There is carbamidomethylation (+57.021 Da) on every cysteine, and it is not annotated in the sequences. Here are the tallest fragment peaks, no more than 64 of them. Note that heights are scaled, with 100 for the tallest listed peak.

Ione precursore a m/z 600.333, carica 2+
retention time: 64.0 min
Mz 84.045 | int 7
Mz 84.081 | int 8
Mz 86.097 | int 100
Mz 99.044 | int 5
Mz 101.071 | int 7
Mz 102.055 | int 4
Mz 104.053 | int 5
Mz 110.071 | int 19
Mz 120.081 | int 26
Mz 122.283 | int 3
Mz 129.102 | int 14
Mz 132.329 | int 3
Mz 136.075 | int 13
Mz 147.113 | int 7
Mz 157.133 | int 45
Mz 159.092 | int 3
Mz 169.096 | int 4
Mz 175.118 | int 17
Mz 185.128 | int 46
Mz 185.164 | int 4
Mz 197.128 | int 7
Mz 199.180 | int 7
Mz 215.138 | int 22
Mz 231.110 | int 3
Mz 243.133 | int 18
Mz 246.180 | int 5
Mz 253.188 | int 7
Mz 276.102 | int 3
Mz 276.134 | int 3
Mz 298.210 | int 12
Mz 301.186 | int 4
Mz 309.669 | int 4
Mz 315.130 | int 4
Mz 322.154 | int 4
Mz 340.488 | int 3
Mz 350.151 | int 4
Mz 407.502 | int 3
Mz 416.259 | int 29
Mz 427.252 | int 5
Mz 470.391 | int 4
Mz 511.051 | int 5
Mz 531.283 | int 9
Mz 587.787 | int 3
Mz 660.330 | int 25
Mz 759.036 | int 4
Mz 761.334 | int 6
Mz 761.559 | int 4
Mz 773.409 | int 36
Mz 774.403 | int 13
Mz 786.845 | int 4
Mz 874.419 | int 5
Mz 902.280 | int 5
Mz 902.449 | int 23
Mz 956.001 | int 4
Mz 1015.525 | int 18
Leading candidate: ALLEIEDAGLR (high)
Monoisotopic mass: 1198.6558 Da | Cleavages seen: 7 of 10 | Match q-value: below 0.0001 | From protein: Maltokinase (NITMOv2_3869, A0A0K2GH40) | Position in protein: 389-399 | Organism: Nitrospira moscoviensis | Observed mass: 1198.651 Da | Residues whose order the peaks leave open: A1-L2, A8-L10
Peak identities: 84.05 [immonium E-H2O], 86.10 [immonium L/I], 102.06 [immonium E], 157.13 [a2], 175.12 [y1], 185.13 [b2], 215.14 [internal LE-CO], 243.13 [internal LE], 298.21 [b3], 322.15 [y6-NH3^2], 416.26 [y4], 427.25 [b4], 531.28 [y5], 660.33 [y6], 773.41 [y7], 902.45 [y8], 1015.53 [y9]

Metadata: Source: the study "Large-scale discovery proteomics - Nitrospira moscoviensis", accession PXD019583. Sampled organism(s): Nitrospira moscoviensis. Recorded for this sample: run type: fraction series; strain: M-1; genome: NZ_CP011801.1; material: cells; medium: NOB mineral salts medium with nitrite; setting: membrane bioreactor, steady state; extract: soluble protein fraction, high pH reversed-phase fractionated; fraction: high pH fraction 8. The sample was digested using trypsin. MS instrument: Q Exactive.